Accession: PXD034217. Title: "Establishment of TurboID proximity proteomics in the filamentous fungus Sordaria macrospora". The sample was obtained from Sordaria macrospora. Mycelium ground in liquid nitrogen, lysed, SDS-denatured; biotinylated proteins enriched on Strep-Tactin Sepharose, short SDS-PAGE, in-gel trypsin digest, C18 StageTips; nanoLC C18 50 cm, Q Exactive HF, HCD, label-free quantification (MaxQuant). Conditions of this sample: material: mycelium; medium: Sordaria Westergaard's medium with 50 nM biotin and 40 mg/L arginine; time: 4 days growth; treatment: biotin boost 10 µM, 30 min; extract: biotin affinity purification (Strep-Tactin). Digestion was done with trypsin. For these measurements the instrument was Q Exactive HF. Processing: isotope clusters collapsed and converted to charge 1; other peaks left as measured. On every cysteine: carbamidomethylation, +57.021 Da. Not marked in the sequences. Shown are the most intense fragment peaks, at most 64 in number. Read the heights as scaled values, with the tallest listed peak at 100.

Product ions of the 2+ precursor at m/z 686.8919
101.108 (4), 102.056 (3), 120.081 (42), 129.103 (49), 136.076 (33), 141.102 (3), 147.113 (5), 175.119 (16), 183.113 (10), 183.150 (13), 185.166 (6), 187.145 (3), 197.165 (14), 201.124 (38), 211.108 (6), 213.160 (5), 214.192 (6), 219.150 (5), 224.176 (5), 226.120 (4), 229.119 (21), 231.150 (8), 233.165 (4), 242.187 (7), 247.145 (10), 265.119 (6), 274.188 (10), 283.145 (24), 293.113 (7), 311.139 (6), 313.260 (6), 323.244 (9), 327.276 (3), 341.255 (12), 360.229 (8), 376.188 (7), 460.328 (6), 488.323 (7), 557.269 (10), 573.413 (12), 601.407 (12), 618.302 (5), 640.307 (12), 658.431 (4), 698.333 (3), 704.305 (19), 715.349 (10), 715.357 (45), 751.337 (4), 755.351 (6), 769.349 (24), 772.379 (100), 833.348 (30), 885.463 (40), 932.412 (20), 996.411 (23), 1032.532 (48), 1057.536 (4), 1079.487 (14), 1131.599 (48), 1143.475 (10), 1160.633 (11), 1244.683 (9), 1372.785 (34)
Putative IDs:
1) KIVFIGPPGSAMR | 99%
PTMs: none
Elemental formula: C63H105N17O15S
Monoisotopic mass: 1371.7697 Da
Precursor error: -0.3 ppm
Matched intensity: 53%
Bonds covered: 8 of 12
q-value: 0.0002
Protein: Biotin carboxylase (SMACR_09567, A0A8S8ZG96)
Protein positions: 162-174
Neutral mass: 1371.769 Da
Residues whose order the peaks leave open: P8-M12
Assignments: 772.379 -> y8; 1131.599 -> y11; 1032.532 -> y10; 715.357 -> y7; 120.081 -> immonium F; 885.463 -> y9; 1372.785 -> prec; 175.119 -> y1; 341.255 -> b3; 601.407 -> b5; 573.413 -> a5; 247.145 -> int(VF); 1244.683 -> y12; 323.244 -> b3-H2O; 360.229 -> int(IVF); 488.323 -> b4; 242.187 -> b2; 313.260 -> a3; 755.351 -> y8-NH3; 214.192 -> a2; 460.328 -> a4; 185.166 -> int(IV-CO); 219.150 -> int(VF-CO); 213.160 -> int(IV); 224.176 -> b2-H2O; 618.302 -> y6; 658.431 -> b6; 101.108 -> a1; 698.333 -> y7-NH3